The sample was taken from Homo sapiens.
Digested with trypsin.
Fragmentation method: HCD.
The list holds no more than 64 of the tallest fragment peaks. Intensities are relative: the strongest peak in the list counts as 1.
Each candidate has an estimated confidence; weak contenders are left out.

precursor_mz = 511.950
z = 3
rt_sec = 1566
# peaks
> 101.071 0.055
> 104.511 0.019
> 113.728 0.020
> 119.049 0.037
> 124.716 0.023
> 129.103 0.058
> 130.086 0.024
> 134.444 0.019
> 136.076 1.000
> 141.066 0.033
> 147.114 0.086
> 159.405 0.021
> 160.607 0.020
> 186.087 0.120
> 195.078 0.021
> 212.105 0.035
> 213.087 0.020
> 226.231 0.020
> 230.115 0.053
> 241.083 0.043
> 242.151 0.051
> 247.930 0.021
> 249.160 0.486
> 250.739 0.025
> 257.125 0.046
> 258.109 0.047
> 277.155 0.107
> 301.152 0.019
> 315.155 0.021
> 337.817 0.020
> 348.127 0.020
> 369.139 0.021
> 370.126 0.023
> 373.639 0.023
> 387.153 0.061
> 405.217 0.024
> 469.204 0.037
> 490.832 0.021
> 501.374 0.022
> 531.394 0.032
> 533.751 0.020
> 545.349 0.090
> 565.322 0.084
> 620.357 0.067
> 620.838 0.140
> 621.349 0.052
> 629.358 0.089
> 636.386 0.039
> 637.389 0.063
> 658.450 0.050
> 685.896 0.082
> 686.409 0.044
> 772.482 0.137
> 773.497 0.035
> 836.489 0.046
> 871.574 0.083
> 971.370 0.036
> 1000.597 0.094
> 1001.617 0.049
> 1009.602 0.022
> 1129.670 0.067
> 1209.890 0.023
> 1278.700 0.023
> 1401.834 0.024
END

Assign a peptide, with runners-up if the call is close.
1. YLQEEVNINRKK (0.99)

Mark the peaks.
101.071: Imm-Q | 129.103: y1-18 | 130.086: y1-17 | 136.076: Imm-Y | 147.114: y1 | 230.115: int(QE-28) | 242.151: int(LQ) | 249.160: a2 | 258.109: int(QE) | 277.155: b2 | 387.153: int(QEE) | 405.217: b3 | 545.349: y4 | 565.322: y9^2+ | 620.838: y10-17^2+ | 629.358: y10^2+ | 685.896: y11^2+ | 772.482: y6 | 1000.597: y8

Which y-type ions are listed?
y1, y4, y6, y8, y9, y10 and y11.

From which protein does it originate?
Septin-9 (SEPTIN9, Q9UHD8), residues 390 to 401.